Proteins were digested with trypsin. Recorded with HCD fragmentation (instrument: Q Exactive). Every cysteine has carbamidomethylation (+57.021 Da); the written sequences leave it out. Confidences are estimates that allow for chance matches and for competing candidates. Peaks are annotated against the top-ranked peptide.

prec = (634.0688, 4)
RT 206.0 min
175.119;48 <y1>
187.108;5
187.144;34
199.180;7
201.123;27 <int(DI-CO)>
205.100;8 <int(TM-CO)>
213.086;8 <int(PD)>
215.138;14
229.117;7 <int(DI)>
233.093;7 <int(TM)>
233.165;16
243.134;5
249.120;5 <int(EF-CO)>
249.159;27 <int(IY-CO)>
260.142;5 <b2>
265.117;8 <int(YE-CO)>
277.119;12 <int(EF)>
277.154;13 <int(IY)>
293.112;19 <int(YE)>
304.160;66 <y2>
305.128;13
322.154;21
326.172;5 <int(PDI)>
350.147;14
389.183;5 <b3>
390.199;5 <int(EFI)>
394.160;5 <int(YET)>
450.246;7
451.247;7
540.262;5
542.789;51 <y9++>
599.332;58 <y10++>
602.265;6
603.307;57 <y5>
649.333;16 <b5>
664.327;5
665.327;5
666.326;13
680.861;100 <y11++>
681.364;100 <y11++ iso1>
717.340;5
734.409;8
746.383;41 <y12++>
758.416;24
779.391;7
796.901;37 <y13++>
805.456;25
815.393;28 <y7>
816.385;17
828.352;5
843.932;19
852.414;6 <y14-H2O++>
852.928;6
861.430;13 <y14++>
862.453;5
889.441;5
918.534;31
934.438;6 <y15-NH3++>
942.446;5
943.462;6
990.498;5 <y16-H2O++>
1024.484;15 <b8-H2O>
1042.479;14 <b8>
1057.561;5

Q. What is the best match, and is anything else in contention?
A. MKEFIYETMYILRPDIGEER
Posterior probability: 99%

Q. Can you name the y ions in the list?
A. y1, y2, y5, y7, y9, y10, y11, y12, y13 and y14.

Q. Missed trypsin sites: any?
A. 1: after K2.